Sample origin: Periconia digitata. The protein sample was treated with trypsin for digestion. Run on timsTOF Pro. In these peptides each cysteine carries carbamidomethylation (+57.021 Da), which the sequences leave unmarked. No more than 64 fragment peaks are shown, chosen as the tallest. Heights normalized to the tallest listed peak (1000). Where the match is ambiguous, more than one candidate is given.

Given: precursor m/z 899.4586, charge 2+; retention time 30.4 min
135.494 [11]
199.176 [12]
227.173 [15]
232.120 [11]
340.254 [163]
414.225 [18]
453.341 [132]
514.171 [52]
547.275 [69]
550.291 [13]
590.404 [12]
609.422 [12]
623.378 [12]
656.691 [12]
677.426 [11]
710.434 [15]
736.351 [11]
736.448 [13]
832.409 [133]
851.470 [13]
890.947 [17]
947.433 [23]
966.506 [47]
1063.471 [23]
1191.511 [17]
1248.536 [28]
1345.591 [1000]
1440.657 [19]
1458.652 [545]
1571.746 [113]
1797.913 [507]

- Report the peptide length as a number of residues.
  Length: 17 residues.

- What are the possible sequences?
  1. LIILPGEDDPSTPSTSR	0.99

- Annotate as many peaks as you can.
  199.176 (a2) | 227.173 (b2) | 340.254 (b3) | 453.341 (b4) | 514.171 (PGEDD internal) | 547.275 (y5) | 736.448 (b7) | 832.409 (y8) | 851.470 (b8) | 890.947 (precursor-NH3^2) | 947.433 (y9) | 966.506 (b9) | 1191.511 (y11) | 1248.536 (y12) | 1345.591 (y13) | 1440.657 (y14-H2O) | 1458.652 (y14) | 1571.746 (y15) | 1797.913 (precursor)

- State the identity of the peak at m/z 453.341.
  The signal at m/z 453.341 is annotated b4: the first 4 residues (LIIL), charge 1+.

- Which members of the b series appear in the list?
  b2, b3, b4, b7, b8 and b9.